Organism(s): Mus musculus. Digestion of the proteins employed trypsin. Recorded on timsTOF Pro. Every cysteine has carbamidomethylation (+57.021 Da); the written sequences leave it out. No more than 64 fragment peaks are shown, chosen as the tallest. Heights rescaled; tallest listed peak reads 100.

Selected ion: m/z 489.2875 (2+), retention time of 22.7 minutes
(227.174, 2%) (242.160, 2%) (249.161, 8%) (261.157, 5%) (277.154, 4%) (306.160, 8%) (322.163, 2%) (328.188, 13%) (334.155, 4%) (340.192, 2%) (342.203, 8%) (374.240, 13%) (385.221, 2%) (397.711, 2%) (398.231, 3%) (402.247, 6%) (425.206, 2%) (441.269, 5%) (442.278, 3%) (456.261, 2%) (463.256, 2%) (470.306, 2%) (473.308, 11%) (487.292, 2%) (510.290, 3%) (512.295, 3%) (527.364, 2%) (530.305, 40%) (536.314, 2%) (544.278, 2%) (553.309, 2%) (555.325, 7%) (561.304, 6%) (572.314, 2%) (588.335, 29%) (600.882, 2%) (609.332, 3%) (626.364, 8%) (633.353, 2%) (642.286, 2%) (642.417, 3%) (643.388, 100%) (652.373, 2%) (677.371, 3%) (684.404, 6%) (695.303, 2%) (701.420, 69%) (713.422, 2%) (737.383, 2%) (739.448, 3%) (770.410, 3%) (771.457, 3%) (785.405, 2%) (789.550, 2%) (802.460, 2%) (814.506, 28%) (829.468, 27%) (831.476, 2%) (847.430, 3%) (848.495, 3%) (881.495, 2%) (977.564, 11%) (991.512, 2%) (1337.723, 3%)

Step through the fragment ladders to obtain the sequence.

Precursor neutral mass is 976.560 Da (m/z 489.2875, charge state 2+).

In the y series, reading runs from the C-terminus and begins at water plus a proton (19.018):
y2 261.157: +242.139 = a gap that could be E + L/I, or K + N
y3 374.240: +113.083 = L/I
y4 473.308: +99.068 = V
y5 588.335: +115.027 = D
y6 701.420: +113.085 = L/I
y7 814.506: +113.086 = L/I
From the end of the y ladder to the whole peptide (MH+): 163.06 = Y

The steps fix YLLDVL<gap 242.139>, where a mass stands for residues that they leave open. L is written for L/I.

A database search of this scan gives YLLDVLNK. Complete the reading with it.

NK accounts for the 242.139 gap (calc. 242.138).
The peptide's calculated mass is 976.559 Da.

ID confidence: 99%
Explained peaks:
* 249.161 = a2
* 261.157 = y2
* 277.154 = b2
* 328.188 = internal LDV
* 342.203 = y6-H2O++
* 374.240 = y3
* 441.269 = internal LLDV
* 473.308 = y4
* 588.335 = y5
* 701.420 = y6
* 814.506 = y7
* 977.564 = parent